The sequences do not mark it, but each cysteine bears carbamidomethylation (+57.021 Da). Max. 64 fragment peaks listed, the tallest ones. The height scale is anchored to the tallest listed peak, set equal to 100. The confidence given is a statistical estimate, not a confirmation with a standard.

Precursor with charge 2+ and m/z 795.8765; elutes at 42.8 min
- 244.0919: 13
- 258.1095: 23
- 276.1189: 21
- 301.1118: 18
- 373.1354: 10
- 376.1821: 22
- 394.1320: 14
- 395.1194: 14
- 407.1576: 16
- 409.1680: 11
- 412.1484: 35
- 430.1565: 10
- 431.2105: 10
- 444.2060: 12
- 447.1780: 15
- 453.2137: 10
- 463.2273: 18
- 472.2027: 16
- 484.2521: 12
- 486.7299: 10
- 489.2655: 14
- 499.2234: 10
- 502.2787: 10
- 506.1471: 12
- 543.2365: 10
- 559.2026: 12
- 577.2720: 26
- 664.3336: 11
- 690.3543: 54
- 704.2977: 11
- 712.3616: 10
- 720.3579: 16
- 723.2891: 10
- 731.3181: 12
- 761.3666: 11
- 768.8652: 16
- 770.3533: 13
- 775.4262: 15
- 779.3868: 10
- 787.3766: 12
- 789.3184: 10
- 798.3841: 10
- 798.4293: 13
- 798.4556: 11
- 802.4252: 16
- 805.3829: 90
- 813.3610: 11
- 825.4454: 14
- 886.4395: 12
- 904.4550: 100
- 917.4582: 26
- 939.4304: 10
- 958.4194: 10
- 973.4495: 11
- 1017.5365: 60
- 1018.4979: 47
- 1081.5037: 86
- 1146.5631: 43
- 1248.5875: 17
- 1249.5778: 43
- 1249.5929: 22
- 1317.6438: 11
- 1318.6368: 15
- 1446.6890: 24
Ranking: {"[Acetyl]-SNVTETDIAEINDK": 0.70}
Precursor neutral mass: 1589.738 Da
Ion assignments:
- 244.0919: 13 <b2>
- 258.1095: 23 <unassigned>
- 276.1189: 21 <unassigned>
- 301.1118: 18 <unassigned>
- 373.1354: 10 <unassigned>
- 376.1821: 22 <y3>
- 394.1320: 14 <unassigned>
- 395.1194: 14 <unassigned>
- 407.1576: 16 <unassigned>
- 409.1680: 11 <unassigned>
- 412.1484: 35 <unassigned>
- 430.1565: 10 <unassigned>
- 431.2105: 10 <unassigned>
- 444.2060: 12 <b4>
- 447.1780: 15 <unassigned>
- 453.2137: 10 <unassigned>
- 463.2273: 18 <unassigned>
- 472.2027: 16 <unassigned>
- 484.2521: 12 <unassigned>
- 486.7299: 10 <unassigned>
- 489.2655: 14 <y4>
- 499.2234: 10 <unassigned>
- 502.2787: 10 <unassigned>
- 506.1471: 12 <unassigned>
- 543.2365: 10 <unassigned>
- 559.2026: 12 <unassigned>
- 577.2720: 26 <unassigned>
- 664.3336: 11 <unassigned>
- 690.3543: 54 <unassigned>
- 704.2977: 11 <unassigned>
- 712.3616: 10 <unassigned>
- 720.3579: 16 <unassigned>
- 723.2891: 10 <unassigned>
- 731.3181: 12 <unassigned>
- 761.3666: 11 <unassigned>
- 768.8652: 16 <unassigned>
- 770.3533: 13 <unassigned>
- 775.4262: 15 <unassigned>
- 779.3868: 10 <unassigned>
- 787.3766: 12 <unassigned>
- 789.3184: 10 <b7>
- 798.3841: 10 <unassigned>
- 798.4293: 13 <unassigned>
- 798.4556: 11 <unassigned>
- 802.4252: 16 <y7>
- 805.3829: 90 <unassigned>
- 813.3610: 11 <unassigned>
- 825.4454: 14 <unassigned>
- 886.4395: 12 <unassigned>
- 904.4550: 100 <unassigned>
- 917.4582: 26 <y8>
- 939.4304: 10 <unassigned>
- 958.4194: 10 <unassigned>
- 973.4495: 11 <b9>
- 1017.5365: 60 <unassigned>
- 1018.4979: 47 <y9>
- 1081.5037: 86 <unassigned>
- 1146.5631: 43 <unassigned>
- 1248.5875: 17 <y11>
- 1249.5778: 43 <unassigned>
- 1249.5929: 22 <y11 13C>
- 1317.6438: 11 <unassigned>
- 1318.6368: 15 <unassigned>
- 1446.6890: 24 <unassigned>

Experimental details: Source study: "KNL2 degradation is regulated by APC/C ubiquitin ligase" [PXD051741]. Sample from Arabidopsis thaliana. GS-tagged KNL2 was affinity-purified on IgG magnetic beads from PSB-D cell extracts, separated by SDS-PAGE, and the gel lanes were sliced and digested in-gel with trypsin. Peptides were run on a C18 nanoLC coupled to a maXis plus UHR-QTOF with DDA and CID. Sample details: extract: IgG bead affinity purification, in-gel tryptic digest. Digestion of the proteins employed trypsin. Acquisition instrument: maXis.